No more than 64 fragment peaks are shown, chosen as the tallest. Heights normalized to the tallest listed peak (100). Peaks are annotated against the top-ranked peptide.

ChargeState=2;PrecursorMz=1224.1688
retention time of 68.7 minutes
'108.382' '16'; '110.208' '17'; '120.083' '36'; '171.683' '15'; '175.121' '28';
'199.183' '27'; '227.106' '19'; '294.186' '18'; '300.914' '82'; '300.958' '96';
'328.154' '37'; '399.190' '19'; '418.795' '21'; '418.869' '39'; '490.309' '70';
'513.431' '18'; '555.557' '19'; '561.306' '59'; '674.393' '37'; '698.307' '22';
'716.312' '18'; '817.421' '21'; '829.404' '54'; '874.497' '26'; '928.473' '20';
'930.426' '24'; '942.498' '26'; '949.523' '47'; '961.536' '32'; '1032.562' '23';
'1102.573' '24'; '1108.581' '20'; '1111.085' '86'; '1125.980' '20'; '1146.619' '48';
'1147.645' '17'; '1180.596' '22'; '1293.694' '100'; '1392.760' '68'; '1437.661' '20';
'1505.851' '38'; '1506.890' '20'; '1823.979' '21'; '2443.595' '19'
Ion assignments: y1 at 175.121; y5 at 561.306; y6 at 674.393; y8 at 874.497; y9 at 961.536; y10 at 1032.562; y11 at 1146.619; y12 at 1293.694; y13 at 1392.760; y14 at 1505.851; y21^2+ at 1111.085; b9 at 942.498; y21-NH3^2+ at 1102.573; a2 at 199.183; internal PE at 227.106; internal PET at 328.154; internal PETA at 399.190; F immonium at 120.083
Matches: {"LIPETASTEIVFNASSLLGSIER": "very strong"}
Monoisotopic mass: 2446.2955 Da
Error: +11.2 ppm
Protein match: Beta sliding clamp (dnaN, A0AAW9JT78)

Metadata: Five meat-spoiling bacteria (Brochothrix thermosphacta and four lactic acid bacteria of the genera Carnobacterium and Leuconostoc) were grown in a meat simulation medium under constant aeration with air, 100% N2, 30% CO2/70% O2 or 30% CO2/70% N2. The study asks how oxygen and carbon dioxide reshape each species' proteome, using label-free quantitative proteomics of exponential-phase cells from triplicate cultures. Conditions of this sample: material: bacterial cells; medium: meat simulation medium; time: exponential growth phase. Digested with trypsin. Recorded with HCD fragmentation (instrument: Q Exactive HF-X).